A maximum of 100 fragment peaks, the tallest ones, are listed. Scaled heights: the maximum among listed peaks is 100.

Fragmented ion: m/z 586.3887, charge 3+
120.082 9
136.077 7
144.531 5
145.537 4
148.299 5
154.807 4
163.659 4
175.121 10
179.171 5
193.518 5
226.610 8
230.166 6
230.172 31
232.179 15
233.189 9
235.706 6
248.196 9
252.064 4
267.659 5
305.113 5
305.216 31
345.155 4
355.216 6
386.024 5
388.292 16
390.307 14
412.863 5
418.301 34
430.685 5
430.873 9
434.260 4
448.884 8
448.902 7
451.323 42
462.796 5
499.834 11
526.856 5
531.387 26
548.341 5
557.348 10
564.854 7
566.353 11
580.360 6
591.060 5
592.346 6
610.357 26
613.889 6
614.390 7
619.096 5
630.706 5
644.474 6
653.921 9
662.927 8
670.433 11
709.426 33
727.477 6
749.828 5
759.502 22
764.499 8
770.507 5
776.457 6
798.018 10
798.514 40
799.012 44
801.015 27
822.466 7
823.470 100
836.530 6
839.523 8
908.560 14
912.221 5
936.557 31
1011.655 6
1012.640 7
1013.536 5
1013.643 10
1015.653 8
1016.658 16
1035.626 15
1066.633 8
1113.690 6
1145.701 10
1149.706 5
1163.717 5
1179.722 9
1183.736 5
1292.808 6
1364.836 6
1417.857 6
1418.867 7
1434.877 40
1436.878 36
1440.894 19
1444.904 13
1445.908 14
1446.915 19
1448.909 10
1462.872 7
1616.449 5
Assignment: [+304.2071]-LILDK[+304.2071]DK[+304.2071], probability 99%
Calculated monoisotopic mass: 1756.1280 Da
Mass error: +9.2 ppm
Backbone bonds with an ion: 6 of 6
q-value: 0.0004
Species: Mus musculus
Measured neutral mass: 1756.144 Da
Peak identities: 451.32 -> y1; 566.35 -> y2; 499.83 -> y3++; 1113.69 -> y4; 557.35 -> y4++; 613.89 -> y5++; 670.43 -> y6++; 418.30 -> b1; 531.39 -> b2; 644.47 -> b3; 759.50 -> b4; 653.92 -> b6++; 548.34 -> y2-H2O; 390.31 -> a1; 305.22 -> tag ion; 614.39 -> y5++ 13C

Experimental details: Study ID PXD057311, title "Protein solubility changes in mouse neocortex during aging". Sample from Mus musculus. Sample conditions: run type: fraction series; material: neocortex; fraction: basic pH fraction 30. The proteins had been digested by trypsin. Fragmentation by HCD; spectra measured on Orbitrap Exploris 480.